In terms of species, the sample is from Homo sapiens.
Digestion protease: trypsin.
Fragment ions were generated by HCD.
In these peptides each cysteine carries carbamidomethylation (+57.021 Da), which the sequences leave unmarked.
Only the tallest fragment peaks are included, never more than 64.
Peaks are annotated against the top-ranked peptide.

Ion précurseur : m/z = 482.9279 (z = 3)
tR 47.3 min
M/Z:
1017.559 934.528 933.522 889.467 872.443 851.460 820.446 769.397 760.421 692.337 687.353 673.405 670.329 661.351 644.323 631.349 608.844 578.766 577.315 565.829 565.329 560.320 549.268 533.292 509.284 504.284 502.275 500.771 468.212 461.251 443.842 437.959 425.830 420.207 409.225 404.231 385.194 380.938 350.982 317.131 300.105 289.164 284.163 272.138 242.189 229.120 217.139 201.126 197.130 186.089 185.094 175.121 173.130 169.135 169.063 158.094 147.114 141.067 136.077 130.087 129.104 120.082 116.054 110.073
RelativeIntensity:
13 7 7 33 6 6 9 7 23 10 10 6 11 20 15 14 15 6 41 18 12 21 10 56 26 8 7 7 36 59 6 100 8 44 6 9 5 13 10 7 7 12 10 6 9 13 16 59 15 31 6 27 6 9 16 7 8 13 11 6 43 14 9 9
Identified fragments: 175.121 is y1 +R; 289.164 is y2 +N; 420.207 is y3 +M; 533.292 is y4 +L; 661.351 is y5 +Q; 760.421 is y6 +V; 889.467 is y7 +E; 1017.559 is y8 +K; 509.284 is y8^2+; 565.829 is y9^2+ +L; 631.349 is y10^2+ +M; 186.089 is b2 +AN; 317.131 is b3 +M; 687.353 is b6 +LKE; 272.138 is y2-17; 644.323 is y5-17; 872.443 is y7-17; 500.771 is y8-17^2+; 169.063 is b2-17; 300.105 is b3-17; 670.329 is b6-17; 769.397 is b7-17; 158.094 is a2; 502.275 is int. MLKE
Sequence: ANMLKEVQLMNR [near certain]
PTMs: none
Theoretical neutral mass: 1445.7483 Da
Precursor mass error: +9.4 ppm
Bonds covered: 10 of 11
Source protein: Dual specificity testis-specific protein kinase 2 (TESK2, Q96S53)
Residues: 96-107